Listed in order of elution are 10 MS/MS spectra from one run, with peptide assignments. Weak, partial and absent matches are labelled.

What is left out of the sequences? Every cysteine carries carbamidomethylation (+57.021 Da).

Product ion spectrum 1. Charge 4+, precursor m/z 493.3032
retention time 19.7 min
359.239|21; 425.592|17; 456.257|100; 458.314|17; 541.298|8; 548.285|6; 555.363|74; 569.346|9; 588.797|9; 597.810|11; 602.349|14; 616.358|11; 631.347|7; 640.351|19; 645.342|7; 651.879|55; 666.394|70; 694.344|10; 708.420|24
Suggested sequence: SRPISKTKSFVALPVIAR
Estimated probability: 90%
Ion assignments:
ion	m/z
y3	359.239
y4	458.314
y5	555.363
b11++	616.358
b12++	651.879
b13++	708.420

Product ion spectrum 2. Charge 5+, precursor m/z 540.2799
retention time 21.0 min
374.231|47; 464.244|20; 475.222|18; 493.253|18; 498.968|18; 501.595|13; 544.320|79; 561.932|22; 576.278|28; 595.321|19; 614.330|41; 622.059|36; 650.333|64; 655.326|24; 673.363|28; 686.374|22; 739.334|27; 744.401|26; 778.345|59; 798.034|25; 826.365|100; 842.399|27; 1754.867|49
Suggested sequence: VLDQKFGIIKGTMTTTHSYTGDQR
Estimated probability: 90%
Ion assignments:
ion	m/z
y4	475.222
y15+++	561.932
y5	576.278
y6	739.334
y14++	778.345
y7	826.365
y15++	842.399

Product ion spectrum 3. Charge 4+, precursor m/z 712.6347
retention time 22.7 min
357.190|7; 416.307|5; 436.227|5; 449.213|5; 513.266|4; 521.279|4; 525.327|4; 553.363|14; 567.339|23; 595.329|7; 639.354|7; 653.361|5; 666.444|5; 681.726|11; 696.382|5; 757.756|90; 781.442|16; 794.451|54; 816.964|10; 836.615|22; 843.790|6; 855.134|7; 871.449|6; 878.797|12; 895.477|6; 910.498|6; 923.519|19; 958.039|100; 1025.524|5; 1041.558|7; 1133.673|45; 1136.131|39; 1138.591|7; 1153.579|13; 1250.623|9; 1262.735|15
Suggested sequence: (+42.01)-ATAYQPMKPGKAGLEEPLEQIHKIR
Estimated probability: 65%
Other contenders: ATAYQPMK(+42.01)PGKAGLEEPLEQIHKIR (20%)
The doubt is over which residue is modified.
Ion assignments (first sequence):
ion	m/z
y4	553.363
y9++	567.339
y5	666.444
y18+++	681.726
y11++	696.382
y20+++	757.756
y13++	781.442
y14++	816.964
y17++	958.039
y9	1133.673
y20++	1136.131
y10	1262.735

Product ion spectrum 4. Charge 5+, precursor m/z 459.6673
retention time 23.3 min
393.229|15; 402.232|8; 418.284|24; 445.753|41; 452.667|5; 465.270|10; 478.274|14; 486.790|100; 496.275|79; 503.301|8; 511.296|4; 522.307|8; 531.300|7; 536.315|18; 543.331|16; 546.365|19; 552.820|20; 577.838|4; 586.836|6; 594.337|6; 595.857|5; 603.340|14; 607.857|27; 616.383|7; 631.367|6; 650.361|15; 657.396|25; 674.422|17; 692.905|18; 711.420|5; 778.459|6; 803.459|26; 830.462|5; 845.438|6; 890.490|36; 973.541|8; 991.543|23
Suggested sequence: IKFNIKFPTTLTSEQKTGLK
Estimated probability: 90%
Ion assignments:
ion	m/z
y7-H2O++	393.229
y7++	402.232
y8++	445.753
y9++	496.275
b4	503.301
b9-H2O++	536.315
y5	546.365
y10++	552.820
b10-H2O++	586.836
y11-H2O++	594.337
b10++	595.857
y11++	603.340
b5	616.383
y6-NH3	657.396
y6	674.422
y7	803.459
y8	890.490
y9-H2O	973.541
y9	991.543

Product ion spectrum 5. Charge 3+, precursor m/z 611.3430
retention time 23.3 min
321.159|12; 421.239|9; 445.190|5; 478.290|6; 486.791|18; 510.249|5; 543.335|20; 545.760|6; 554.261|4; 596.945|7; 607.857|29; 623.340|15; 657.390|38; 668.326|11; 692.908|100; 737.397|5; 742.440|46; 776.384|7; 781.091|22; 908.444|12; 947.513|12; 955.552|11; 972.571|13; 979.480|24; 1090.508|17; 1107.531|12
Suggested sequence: GSGFVAVEIPFTPRAKR
Estimated probability: 90%
Ion assignments:
ion	m/z
y8++	486.791
y9++	543.335
y10++	607.857
y11++	657.390
y12++	692.908
y13++	742.440
y8-NH3	955.552
y8	972.571

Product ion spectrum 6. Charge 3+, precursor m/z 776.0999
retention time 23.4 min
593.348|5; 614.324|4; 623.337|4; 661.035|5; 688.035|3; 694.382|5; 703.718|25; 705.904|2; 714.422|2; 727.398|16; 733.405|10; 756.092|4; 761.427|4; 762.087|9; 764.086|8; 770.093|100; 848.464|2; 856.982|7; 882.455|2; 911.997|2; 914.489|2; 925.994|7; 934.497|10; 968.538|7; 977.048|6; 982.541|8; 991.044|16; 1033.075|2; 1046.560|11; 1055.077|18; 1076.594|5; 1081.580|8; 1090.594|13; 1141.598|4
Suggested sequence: AGTLRDREIELRAEVSAIQAK
Estimated probability: 90%
Ion assignments:
ion	m/z
y11++	593.348
b6	614.324
b12++	705.904
y13++	714.422
precursor-H2O+++	770.093
y15-NH3++	848.464
y15++	856.982
b8-NH3	882.455
y16++	914.489
b17-NH3++	925.994
b17++	934.497
b18-NH3++	982.541
b18++	991.044
b19-NH3++	1046.560
b19++	1055.077
b20-H2O++	1081.580
b20++	1090.594
b10	1141.598

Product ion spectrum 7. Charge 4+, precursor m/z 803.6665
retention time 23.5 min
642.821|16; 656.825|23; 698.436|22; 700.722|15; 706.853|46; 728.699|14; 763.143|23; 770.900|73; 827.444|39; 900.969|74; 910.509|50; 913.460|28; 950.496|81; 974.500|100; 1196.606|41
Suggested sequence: YKALSEKYDDVVFLKLDCNPDNRPLAK
Estimated probability: 90%
Ion assignments:
ion	m/z
b11++	656.825
y6	698.436
y12++	706.853
y13++	770.900
y14++	827.444
y15++	900.969
y8	910.509
y16++	950.496
y20++	1196.606

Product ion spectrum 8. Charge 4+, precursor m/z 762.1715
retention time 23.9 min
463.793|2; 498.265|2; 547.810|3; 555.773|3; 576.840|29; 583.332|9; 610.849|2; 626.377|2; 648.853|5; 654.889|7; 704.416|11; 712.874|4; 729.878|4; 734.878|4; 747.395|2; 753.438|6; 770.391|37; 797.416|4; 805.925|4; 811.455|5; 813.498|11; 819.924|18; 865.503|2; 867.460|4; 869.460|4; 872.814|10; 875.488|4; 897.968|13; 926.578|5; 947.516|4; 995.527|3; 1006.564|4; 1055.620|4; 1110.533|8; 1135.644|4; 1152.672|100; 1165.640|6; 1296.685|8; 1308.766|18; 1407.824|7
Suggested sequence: GIMKPRPVSQAMQDVVGVPEIPRTQALK
Estimated probability: 90%
Ion assignments:
ion	m/z
y8++	463.793
b10++	547.810
y10++	576.840
b11++	583.332
y11++	626.377
b12++	648.853
y12++	654.889
y13++	704.416
b13++	712.874
b14++	770.391
y15++	811.455
y7	813.498
b15++	819.924
b16++	869.460
y24+++	872.814
y16++	875.488
b17++	897.968
y8	926.578
b18++	947.516
y9	1055.620
y10-NH3	1135.644
y10	1152.672
b11	1165.640
b12	1296.685
y12	1308.766
y13	1407.824

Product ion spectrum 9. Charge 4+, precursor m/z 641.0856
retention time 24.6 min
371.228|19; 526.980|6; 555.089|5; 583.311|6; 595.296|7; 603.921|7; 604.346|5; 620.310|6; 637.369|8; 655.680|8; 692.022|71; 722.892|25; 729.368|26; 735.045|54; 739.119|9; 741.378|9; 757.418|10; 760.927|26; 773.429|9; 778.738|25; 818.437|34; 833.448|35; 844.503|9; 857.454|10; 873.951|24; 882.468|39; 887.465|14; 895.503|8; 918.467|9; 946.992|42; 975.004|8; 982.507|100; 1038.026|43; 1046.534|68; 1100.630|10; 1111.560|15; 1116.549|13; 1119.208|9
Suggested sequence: NLIEQAEQDYEKEKLNERIAK
Estimated probability: 90%
Ion assignments:
ion	m/z
int EKL	371.228
y12++	760.927
y19+++	778.738
y13++	818.437
y14-NH3++	873.951
y14++	882.468
y15++	946.992
y16++	982.507
y17-NH3++	1038.026
y17++	1046.534
y9	1100.630

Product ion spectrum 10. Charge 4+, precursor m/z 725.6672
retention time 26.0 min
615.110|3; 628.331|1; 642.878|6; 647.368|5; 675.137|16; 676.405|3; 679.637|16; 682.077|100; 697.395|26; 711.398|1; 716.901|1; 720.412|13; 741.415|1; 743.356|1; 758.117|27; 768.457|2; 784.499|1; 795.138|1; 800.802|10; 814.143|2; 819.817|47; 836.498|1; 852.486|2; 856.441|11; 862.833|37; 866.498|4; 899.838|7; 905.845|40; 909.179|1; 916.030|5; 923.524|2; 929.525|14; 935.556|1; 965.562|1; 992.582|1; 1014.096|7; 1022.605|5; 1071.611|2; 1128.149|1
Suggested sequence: LAEEGKLDPVVGRQPQIERVVQILGR
Estimated probability: 90%
Ion assignments:
ion	m/z
b6	628.331
y24++++	679.637
y18+++	682.077
y25++++	697.395
y19+++	720.412
b7	741.415
y20+++	758.117
y13++	768.457
y7	784.499
y21+++	800.802
y22+++	819.817
b23+++	852.486
b8	856.441
y23+++	862.833
y15-NH3++	866.498
y24+++	905.845
b25+++	909.179
y16-NH3++	916.030
y25+++	929.525
y17-NH3++	965.562
y18-NH3++	1014.096
y18++	1022.605
y19-NH3++	1071.611
y20-NH3++	1128.149

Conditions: Source species: Arabidopsis thaliana. Strep-Tactin XT affinity purification, SDS-PAGE, 6 gel slices per lane, in-gel trypsin digestion, nanoLC C18 100 min gradient, Q Exactive data-dependent MS/MS. Conditions of this sample: material: rosette leaf, StrepTactin affinity eluate. The sample was digested using trypsin. The instrument used was Q Exactive.